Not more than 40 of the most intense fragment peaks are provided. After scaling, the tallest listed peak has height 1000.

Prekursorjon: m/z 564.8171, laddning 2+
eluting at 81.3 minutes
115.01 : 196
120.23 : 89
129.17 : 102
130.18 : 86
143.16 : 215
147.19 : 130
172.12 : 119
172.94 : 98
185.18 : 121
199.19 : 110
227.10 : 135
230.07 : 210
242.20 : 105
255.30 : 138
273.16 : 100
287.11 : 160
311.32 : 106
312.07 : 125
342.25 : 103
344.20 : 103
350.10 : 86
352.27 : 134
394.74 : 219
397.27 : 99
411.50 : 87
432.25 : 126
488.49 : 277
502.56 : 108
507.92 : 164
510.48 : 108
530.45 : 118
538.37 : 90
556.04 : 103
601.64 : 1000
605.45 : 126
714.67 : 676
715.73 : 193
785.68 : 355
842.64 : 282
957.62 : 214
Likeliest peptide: GGGN[+0.9840]GALIDLLK
Chance of being right: 0.98
Modifications: deamidation on N4
Error: +0.9 ppm
Cleavages seen: 8 of 11
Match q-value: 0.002
Source protein: Ribonuclease D (rnd, A0A2N9AQ72)
Species: Methylorubrum extorquens
Observed mass: 1127.620 Da
Peak labels: y1 +K 147.19; y4 +DLL 488.49; y5 +I 601.64; y6 +L 714.67; y7 +A 785.68; y8 +G 842.64; y9 +N[+0.9840] 957.62; y10++ +G 507.92; b2 +GG 115.01; b3 +G 172.12; b4 +N[+0.9840] 287.11; b5 +G 344.20; y1-H2O 129.17; y2-H2O 242.20; b6-H2O 397.27; precursor-H2O++ 556.04; y6 isotope 715.73

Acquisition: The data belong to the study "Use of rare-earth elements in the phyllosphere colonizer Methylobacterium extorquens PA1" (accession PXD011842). The sample comes from Methylorubrum extorquens PA1. enzyme=trypsin. Instrument: Orbitrap Fusion; fragmentation: HCD. The fragment scans are low resolution (about ±0.5 m/z).